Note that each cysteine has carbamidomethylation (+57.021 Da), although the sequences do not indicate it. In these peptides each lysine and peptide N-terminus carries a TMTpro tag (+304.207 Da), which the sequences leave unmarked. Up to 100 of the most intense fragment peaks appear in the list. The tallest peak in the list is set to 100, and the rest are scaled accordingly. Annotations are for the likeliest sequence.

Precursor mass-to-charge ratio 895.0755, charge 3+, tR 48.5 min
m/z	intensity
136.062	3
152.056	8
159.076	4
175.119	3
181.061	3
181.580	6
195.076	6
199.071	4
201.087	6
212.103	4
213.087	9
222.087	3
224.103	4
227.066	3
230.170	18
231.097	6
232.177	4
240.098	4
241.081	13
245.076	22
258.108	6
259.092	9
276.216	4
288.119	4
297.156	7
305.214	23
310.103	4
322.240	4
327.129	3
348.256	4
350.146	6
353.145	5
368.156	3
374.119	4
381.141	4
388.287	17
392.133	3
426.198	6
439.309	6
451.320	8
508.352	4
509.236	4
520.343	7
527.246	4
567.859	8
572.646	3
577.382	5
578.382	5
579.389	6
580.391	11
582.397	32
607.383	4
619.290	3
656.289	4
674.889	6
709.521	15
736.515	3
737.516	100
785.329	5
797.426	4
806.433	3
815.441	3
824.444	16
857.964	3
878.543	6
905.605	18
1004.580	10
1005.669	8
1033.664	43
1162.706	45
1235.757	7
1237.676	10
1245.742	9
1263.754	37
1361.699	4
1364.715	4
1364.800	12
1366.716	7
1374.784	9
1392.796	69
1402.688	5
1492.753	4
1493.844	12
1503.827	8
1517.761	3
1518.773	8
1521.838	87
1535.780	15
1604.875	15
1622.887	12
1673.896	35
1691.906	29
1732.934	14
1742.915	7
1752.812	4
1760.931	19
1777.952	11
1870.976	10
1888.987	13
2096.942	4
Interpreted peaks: 392.133 y3 +EED | 737.516 b1 +K | 905.605 b3 +PA | 1033.664 b4 +Q | 1162.706 b5 +E | 1263.754 b6 +T | 1392.796 b7 +E | 1521.838 b8 +E | 1622.887 b9 +T | 245.076 y2-18 | 374.119 y3-18 | 1245.742 b6-18 | 1374.784 b7-18 | 1503.827 b8-18 | 1604.875 b9-18 | 1691.906 b10-98 | 709.521 a1 | 1005.669 a4 | 1235.757 a6 | 1364.800 a7 | 1493.844 a8 | 159.076 internal-SA | 201.087 internal-AE | 213.087 internal-ET-18 | 231.097 internal-ET | 240.098 internal-QE-18 | 241.081 internal-EE-18 | 258.108 internal-QE | 259.092 internal-EE | 288.119 internal-ESA | 297.156 internal-PAQ | 426.198 internal-PAQE | 527.246 internal-PAQET | 656.289 internal-PAQETE | 305.214 tag ion
Call: KPAQETEETS(ph)SQESAEED (confidence 45%); else KPAQETEETSSQES(ph)AEED (confidence 30%); else KPAQETEETSS(ph)QESAEED (confidence 25%)
Protein's organism: Mus musculus; Measured neutral mass: 2682.205 Da

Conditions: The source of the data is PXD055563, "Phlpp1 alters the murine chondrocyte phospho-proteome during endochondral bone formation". The sample under study is from Mus musculus. Recorded for this sample: material: chondrocytes; extract: phosphopeptide enriched (Fe-NTA); fraction: 03. Proteins were subjected to digestion with trypsin. Measurements were performed with Orbitrap Fusion Lumos as the instrument.